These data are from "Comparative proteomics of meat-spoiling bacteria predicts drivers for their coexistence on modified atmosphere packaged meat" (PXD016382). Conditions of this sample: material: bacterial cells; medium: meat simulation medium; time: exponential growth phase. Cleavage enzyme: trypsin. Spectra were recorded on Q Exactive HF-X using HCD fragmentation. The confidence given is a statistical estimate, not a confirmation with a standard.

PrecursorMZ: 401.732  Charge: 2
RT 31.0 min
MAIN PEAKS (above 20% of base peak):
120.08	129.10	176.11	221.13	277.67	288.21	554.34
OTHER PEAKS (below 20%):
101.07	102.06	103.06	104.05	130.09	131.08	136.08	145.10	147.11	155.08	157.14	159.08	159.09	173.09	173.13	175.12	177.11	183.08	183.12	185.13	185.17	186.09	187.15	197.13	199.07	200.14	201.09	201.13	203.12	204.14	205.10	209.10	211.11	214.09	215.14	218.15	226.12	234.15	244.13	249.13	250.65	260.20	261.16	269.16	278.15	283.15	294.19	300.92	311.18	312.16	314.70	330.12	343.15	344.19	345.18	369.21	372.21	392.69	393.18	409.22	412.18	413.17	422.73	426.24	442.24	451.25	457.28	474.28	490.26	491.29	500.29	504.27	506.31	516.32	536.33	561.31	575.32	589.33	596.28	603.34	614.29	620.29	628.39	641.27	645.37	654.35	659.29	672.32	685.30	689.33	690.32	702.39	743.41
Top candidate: FTPPVNK - more likely than not
Ions assigned:
* 120.08 = Imm-F
* 554.34 = y5
* 129.10 = y1-H2O
* 221.13 = a2
* 277.67 = y5^2+
* 147.11 = y1
* 457.28 = y4
* 249.13 = b2
* 130.09 = y1-NH3
* 244.13 = y2-NH3
* 261.16 = y2
* 311.18 = int(PVN)
* 294.19 = int(PPV)